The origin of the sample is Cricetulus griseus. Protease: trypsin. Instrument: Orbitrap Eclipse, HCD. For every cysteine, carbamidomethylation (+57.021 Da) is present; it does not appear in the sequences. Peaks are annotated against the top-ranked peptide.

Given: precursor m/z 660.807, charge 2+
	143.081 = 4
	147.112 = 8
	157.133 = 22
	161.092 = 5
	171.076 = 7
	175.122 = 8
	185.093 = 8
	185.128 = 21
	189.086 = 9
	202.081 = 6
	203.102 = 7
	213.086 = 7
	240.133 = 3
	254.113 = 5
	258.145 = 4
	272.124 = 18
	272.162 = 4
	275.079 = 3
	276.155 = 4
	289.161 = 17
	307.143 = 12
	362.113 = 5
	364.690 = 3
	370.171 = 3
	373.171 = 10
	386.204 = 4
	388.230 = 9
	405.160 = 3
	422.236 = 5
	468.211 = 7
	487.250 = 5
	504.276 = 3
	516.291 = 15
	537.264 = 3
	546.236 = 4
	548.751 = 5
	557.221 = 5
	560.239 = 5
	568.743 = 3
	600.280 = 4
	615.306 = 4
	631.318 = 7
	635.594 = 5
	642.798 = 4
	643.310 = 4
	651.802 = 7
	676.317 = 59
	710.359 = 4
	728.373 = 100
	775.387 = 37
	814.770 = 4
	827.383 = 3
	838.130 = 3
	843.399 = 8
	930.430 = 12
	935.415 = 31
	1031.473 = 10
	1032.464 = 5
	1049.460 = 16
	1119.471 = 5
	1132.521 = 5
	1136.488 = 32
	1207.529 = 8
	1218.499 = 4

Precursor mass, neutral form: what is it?
The m/z less the proton mass (1.00728), all multiplied by 2, is 1319.599 Da.

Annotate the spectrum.
ion	m/z
y1	175.122
y2	289.161
y3	388.230
y4	516.291
y5	676.317
y6	775.387
y7	935.415
y7++	468.211
y8	1049.460
y9	1136.488
y9++	568.743
y10	1207.529
b2	185.128
b3	272.162
b4	386.204
b5	546.236
b9	1032.464
y9-NH3	1119.471
y9-NH3++	560.239
a2	157.133
precursor-H2O++	651.802
internal SN	202.081
internal NC	275.079
internal SNC	362.113

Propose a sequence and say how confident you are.
LASNCVCQVNR, very high, 99%

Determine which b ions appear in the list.
b2, b3, b4, b5 and b9.

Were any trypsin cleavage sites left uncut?
There are none.